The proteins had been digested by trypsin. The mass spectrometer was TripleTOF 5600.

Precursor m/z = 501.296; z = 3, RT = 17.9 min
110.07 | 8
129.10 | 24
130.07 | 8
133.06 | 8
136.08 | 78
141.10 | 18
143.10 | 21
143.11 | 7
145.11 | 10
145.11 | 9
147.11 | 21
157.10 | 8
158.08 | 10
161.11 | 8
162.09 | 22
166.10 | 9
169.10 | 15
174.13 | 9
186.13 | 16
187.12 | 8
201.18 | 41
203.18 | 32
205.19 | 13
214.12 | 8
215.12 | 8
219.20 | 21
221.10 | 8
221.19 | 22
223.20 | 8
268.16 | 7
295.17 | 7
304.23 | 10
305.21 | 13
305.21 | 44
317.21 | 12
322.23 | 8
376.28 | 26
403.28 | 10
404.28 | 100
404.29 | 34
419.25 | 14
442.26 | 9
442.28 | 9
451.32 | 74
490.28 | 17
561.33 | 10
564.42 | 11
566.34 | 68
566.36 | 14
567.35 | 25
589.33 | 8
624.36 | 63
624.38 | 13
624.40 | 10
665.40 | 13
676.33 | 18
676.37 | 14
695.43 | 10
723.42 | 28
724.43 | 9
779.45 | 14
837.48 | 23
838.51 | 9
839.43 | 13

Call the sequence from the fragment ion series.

At charge 3+, a precursor m/z of 501.296 gives a neutral mass of 1500.866 Da.

Stepping through the y ions from the C-terminus, beginning from water plus a proton (19.018):
y1 451.32: +432.30 = K(+304.21)
y2 566.34: +115.02 = D
y3 665.40: +99.06 = V
y4 779.45: +114.05 = N
Whole peptide (MH+) minus the last y ion: 722.42 = an unread stretch

Starting from a proton (1.007), the b series reads from the N-terminus:
b1 404.28: +403.27 = V with the terminal +304.21
b2 567.35: +163.07 = Y
b3 624.36: +57.01 = G
b4 723.42: +99.06 = V
b5 837.48: +114.06 = N
How far from the last b ion to MH+ minus water? 646.38 = an unread stretch

Record: peptide (itraq8)-VYGVNVDK(itraq8), matched; mass 1500.876 Da, calculated.

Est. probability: 99%
Marked peaks: 136.08 imm Y; 305.21 tag ion; 376.28 a(1); 404.28 b(1); 451.32 y(1); 566.34 y(2); 567.35 b(2); 624.36 b(3); 665.40 y(3); 695.43 a(4); 723.42 b(4); 724.43 b(4) iso1; 779.45 y(4); 837.48 b(5)